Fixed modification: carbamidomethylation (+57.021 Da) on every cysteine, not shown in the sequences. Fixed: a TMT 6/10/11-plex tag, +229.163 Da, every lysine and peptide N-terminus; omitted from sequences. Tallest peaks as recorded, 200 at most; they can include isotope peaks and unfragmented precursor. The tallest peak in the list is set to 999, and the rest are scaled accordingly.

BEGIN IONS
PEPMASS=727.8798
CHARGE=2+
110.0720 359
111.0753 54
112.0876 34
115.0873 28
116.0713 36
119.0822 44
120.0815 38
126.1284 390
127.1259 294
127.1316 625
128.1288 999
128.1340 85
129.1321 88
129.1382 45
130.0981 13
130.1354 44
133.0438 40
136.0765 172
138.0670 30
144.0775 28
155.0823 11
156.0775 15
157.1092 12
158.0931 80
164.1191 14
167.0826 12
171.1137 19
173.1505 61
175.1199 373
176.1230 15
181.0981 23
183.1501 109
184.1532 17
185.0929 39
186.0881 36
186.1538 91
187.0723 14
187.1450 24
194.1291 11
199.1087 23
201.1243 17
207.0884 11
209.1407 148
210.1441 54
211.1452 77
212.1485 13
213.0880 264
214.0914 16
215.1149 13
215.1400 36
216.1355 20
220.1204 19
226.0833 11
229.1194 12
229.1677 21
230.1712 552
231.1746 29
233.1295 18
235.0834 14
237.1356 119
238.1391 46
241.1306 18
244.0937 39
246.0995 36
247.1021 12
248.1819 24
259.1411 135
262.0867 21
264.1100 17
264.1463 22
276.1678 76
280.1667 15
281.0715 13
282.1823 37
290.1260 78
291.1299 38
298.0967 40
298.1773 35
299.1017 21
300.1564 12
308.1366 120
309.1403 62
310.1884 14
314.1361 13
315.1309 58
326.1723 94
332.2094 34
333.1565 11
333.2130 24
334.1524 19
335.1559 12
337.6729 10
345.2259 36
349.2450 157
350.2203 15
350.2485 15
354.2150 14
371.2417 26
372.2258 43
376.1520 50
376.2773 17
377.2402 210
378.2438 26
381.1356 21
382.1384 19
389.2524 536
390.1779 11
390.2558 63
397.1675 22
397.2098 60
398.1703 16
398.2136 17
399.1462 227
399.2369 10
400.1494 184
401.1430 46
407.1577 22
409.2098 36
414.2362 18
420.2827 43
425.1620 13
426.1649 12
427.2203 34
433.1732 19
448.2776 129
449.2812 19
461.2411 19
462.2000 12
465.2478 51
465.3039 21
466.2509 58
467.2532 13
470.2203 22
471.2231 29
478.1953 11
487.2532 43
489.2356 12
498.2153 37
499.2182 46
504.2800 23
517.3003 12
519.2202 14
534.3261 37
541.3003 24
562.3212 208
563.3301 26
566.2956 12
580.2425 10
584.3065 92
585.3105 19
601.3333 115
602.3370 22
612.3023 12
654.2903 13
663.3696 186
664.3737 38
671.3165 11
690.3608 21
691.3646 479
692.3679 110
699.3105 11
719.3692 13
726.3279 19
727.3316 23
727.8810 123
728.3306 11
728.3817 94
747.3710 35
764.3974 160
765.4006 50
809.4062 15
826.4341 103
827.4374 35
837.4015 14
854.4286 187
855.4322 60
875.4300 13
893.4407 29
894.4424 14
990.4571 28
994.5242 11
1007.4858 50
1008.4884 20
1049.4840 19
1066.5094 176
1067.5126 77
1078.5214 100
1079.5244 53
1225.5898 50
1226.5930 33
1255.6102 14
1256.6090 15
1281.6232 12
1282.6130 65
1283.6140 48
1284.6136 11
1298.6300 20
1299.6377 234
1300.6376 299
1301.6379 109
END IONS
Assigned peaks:
ion	m/z
y1	175.12
y2	276.17
y3	389.25
y4	504.28
y5	601.33
y6	764.40
y7	893.44
y8	1007.49
y9	1078.52
b1	377.24
b2	448.28
b3	562.32
b4	691.36
b5	854.43
b7	1066.51
y1-H2O	157.11
y1-NH3	158.09
y2-NH3	259.14
y3-H2O	371.24
y3-NH3	372.23
y4-NH3	487.25
y5-NH3	584.31
y6-NH3	747.37
y7-H2O	875.43
y8-NH3	990.46
b5-NH3	837.40
b7-NH3	1049.48
a1	349.25
a2	420.28
a3	534.33
a4	663.37
a5	826.43
p-NH3^2	719.37
p^2	727.88
internal PN(deam)-CO	185.09
internal AN	186.09
internal IT-CO	187.15
internal N(deam)I-CO	201.12
internal PN(deam)	213.09
internal IT	215.14
internal NE-H2O	226.08
internal N(deam)I	229.12
internal NE	244.09
internal ANE	315.13
internal PN(deam)I	326.17
internal YPN(deam)	376.15
internal NEY	407.16
internal PN(deam)IT	427.22
internal ANEY	478.20
internal YPN(deam)I	489.24
R-NH3 immonium	112.09
F immonium	120.08
Y immonium	136.08
intact tag	230.17
tag reporter	126.13
tag reporter	127.13
tag reporter	127.13
tag reporter	128.13
tag reporter	128.13
tag reporter	129.13
tag reporter	129.14
tag reporter	130.14
y1 isotope	176.12
internal PN(deam) isotope	214.09
intact tag isotope	231.17
a1 isotope	350.25
b1 isotope	378.24
y3 isotope	390.26
b2 isotope	449.28
b3 isotope	563.33
y5-NH3 isotope	585.31
y5 isotope	602.34
a4 isotope	664.37
b4 isotope	692.37
p^2 isotope	728.38
y6 isotope	765.40
a5 isotope	827.44
b5 isotope	855.43
y7 isotope	894.44
y8 isotope	1008.49
b7 isotope	1067.51
y9 isotope	1079.52
Assignment: FANEYPN(deam)ITR, secure
Chemical formula: C63[13C]4H100N15[15N]O20
Theoretical neutral mass: 1453.7404 Da
From protein: Carboxypeptidase D (Cpd, O89001)
Position in protein: 515-524
Residues the ladder does not order: none

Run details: Source organism: Mus musculus. Recorded for this sample: strain: C57BL/6J; material: pancreatic islets.